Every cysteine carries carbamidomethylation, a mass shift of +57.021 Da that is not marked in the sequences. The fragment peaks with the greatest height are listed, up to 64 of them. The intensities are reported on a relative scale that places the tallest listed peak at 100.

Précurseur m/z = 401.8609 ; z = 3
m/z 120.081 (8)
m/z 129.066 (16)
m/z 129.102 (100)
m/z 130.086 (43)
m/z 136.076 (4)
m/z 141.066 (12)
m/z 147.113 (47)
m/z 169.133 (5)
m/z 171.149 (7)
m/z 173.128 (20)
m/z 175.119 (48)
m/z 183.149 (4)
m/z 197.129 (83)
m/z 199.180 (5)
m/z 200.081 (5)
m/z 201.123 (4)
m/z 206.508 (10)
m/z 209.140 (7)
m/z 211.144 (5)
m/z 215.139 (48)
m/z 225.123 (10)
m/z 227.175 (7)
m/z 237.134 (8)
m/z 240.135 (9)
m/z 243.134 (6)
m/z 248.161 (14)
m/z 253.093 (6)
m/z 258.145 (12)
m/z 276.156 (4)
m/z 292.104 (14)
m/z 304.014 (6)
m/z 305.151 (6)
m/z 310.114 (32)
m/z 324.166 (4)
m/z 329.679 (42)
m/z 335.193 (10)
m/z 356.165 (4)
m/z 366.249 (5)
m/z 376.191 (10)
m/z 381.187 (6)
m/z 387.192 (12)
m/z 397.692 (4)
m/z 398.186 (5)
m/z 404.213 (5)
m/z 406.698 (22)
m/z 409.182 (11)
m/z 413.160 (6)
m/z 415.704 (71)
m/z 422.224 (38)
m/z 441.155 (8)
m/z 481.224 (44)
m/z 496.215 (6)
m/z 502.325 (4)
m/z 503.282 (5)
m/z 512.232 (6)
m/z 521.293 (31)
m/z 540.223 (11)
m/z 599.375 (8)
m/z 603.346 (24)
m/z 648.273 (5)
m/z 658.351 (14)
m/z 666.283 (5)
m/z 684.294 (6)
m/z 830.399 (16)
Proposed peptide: ELMGDHVSSTK - 99%
Backbone bonds with an ion: 9 of 10
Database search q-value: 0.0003
Protein: Actin-like protein 8 (ACTL8, Q9H568)
Residues: 314-324
Organism: Homo sapiens
Neutral mass: 1202.561 Da
Order taken from the database: E1-L2
Annotated peaks:
mz,ion
129.102,y1-H2O
130.086,y1-NH3
147.113,y1
209.140,internal-HV-CO
215.139,a2
225.123,b2-H2O
237.134,internal-HV
243.134,b2
248.161,y2
253.093,internal-DH
310.114,internal-GDH
324.166,internal-HVS
329.679,y6++
335.193,y3
356.165,b3-H2O
387.192,y7++
404.213,y4-H2O
406.698,y8-H2O++
409.182,internal-GDHV
415.704,y8++
422.224,y4
441.155,internal-MGDH
481.224,y9++
503.282,y5-H2O
521.293,y5
658.351,y6
830.399,y8

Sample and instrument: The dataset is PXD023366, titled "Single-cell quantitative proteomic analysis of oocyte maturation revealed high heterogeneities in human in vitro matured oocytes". Origin (species): Homo sapiens. Sample conditions: material: oocyte (single cell); time: metaphase II; treatment: in vitro maturation. The protease used was trypsin. Spectra were recorded on Q Exactive HF using HCD fragmentation.